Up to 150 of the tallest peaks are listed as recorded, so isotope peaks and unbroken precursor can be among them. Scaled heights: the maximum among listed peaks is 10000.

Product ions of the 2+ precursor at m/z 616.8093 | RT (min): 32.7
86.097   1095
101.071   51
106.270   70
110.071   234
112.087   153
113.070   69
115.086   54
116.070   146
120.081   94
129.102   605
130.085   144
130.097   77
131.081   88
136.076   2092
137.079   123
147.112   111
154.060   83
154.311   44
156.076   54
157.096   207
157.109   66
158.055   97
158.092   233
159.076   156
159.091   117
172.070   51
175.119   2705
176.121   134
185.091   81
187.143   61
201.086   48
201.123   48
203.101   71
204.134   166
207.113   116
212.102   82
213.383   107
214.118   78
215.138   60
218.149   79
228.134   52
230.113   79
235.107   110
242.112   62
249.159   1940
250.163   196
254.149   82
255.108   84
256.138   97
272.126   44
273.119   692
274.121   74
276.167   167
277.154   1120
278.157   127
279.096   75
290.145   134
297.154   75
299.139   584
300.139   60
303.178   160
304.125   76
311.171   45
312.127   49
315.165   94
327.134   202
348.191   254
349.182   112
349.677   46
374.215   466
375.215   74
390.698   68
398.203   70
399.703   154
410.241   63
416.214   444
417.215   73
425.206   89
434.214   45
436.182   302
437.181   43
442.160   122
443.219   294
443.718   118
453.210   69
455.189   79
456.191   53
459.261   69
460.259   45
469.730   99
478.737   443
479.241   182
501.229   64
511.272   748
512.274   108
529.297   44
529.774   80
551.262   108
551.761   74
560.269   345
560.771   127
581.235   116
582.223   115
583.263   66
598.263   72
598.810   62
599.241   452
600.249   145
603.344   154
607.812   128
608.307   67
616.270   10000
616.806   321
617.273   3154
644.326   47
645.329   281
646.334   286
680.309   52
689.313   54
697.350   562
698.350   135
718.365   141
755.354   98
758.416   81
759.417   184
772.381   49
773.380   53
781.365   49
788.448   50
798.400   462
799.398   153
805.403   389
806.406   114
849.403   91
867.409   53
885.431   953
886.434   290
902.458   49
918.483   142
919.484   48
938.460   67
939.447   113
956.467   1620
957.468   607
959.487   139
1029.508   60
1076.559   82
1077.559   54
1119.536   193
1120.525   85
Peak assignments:
175.119: y1 +R
303.178: y2 +Q
374.215: y3 +A
511.272: y4 +H
697.350: y5 +W
349.182: y5(2+)
798.400: y6 +T
399.703: y6(2+)
885.431: y7 +S
443.219: y7(2+)
956.467: y8 +A
478.737: y8(2+)
1119.536: y9 +Y
560.269: y9(2+)
277.154: b2 +LY
348.191: b3 +A
157.109: y1-H2O
158.092: y1-NH3
781.365: y6-NH3
390.698: y6-H2O(2+)
434.214: y7-H2O(2+)
938.460: y8-H2O
939.447: y8-NH3
469.730: y8-H2O(2+)
551.262: y9-H2O(2+)
249.159: a2
607.812: prec-H2O(2+)
131.081: internal AS-CO
159.076: internal AS
207.113: internal YA-CO
235.107: internal YA
86.097: immonium L/I
101.071: immonium Q
110.071: immonium H
112.087: immonium R-NH3
136.076: immonium Y
159.091: immonium W
137.079: immonium Y M+1
176.121: y1 M+1
250.163: a2 M+1
278.157: b2 M+1
375.215: y3 M+1
443.718: y7(2+) M+1
479.241: y8(2+) M+1
512.274: y4 M+1
551.761: y9-H2O(2+) M+1
560.771: y9(2+) M+1
698.350: y5 M+1
799.398: y6 M+1
886.434: y7 M+1
957.468: y8 M+1
Candidates, best first: {"LYASTWHAQR": "99%"}
Formula: C56H81N17O15
Calculated mass: 1231.6098 Da
Mass error: -4.7 ppm
Backbone bonds with an ion: 9 of 9
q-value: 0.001
Precursor neutral mass: 1231.604 Da
Peptide ends: one end was not made by the enzyme

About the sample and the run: This sample is of Maribacter sp. MAR_2009_72 origin. Sample conditions: strain: MAR_2009_72 (DSM 29384); material: cells; medium: HaHa_100V with 0.3 g/L casamino acids; treatment: galactose; dose: 2 g/L; time: harvest at OD600 0.25. The peptides result from digestion with trypsin. Precursors were fragmented using HCD; instrument: Q Exactive HF.